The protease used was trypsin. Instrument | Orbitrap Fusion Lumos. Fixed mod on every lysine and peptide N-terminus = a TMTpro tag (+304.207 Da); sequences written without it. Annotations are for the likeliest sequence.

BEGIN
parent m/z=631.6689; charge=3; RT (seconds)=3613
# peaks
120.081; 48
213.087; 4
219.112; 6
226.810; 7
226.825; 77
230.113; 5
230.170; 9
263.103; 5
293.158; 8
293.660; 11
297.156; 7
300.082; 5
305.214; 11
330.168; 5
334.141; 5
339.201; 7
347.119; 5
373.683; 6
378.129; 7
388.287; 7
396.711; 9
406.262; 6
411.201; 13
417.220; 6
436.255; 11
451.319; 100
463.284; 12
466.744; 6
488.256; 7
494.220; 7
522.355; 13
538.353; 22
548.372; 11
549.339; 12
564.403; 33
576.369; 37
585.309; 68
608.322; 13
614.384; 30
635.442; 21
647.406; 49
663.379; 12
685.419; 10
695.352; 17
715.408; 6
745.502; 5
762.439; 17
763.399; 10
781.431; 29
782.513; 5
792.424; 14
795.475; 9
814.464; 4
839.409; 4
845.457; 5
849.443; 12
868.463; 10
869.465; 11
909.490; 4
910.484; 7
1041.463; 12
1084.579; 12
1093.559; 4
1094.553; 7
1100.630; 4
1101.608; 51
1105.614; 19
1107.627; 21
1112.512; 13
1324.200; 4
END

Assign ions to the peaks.
mz,ion
451.319,y1+ +K
614.384,y2+ +Y
685.419,y3+ +A
814.464,y4+ +E
436.255,b1+ +M
549.339,b2+ +L
663.379,b4+ +GG
792.424,b5+ +E
849.443,b6+ +G
305.214,intact tag

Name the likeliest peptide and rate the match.
MLGGEGTEEAYK - 99%
Probably co-isolated: TGIAFDDSPVPAQNR [z=3] - y3+ 417.220, b2+ 463.284, y4+ 488.256, b3+ 576.369, y5+ 585.309, b4+ 647.406, y7+ 781.431, y8+ 868.463